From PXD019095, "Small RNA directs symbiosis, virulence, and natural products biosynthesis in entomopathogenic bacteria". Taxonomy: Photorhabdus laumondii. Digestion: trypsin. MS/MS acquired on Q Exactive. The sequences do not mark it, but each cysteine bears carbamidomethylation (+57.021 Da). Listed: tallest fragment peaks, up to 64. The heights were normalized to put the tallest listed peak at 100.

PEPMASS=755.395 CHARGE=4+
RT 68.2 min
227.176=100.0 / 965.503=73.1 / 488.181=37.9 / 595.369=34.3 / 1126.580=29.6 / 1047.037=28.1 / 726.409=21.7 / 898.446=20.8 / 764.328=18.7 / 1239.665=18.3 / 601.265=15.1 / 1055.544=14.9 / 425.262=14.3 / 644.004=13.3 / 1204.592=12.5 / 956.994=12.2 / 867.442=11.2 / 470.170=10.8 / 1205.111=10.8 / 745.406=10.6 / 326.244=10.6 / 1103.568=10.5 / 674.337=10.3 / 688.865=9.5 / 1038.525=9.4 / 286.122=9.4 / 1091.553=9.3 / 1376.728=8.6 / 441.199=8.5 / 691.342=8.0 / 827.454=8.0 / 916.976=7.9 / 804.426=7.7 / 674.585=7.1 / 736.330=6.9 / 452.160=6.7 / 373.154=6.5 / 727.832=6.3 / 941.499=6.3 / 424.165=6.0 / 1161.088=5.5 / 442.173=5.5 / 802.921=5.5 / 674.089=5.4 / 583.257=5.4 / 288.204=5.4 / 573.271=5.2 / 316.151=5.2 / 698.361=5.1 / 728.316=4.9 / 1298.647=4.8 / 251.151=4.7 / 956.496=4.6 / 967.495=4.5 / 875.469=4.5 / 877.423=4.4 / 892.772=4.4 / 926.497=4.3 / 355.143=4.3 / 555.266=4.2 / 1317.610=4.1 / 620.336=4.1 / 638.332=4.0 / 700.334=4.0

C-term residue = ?
Arginine, i.e. R.

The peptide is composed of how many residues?
It has 27 residues.

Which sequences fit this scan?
{"ILVPGMSDIYPVEDLHLANNTMGIHLR": 0.99}

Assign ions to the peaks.
227.18,b2
251.15,int(LH)
286.12,int(PGM)
288.20,y2
316.15,int(SDI)
326.24,b3
373.15,int(PGMS)
425.26,y3
441.20,int(PVED)
488.18,int(PGMSD)
595.37,y5
601.27,int(PGMSDI)
620.34,y11^2
644.00,y17^3
674.09,y24^4
674.34,y24^4+i
674.59,y24^4+2i
688.87,y12^2
691.34,int(PVEDLH)
698.36,y18^3
726.41,y6
745.41,y13^2
802.92,y14^2
827.45,y7
867.44,y15^2
898.45,y24^3
916.98,y16^2
926.50,b9
941.50,y8
956.50,y17-H2O^2
956.99,y17-NH3^2
965.50,y17^2
1038.53,y9-NH3
1047.04,y18^2
1055.54,y9
1103.57,y19^2
1126.58,y10
1161.09,y20^2
1239.67,y11
1298.65,y23^2
1376.73,y12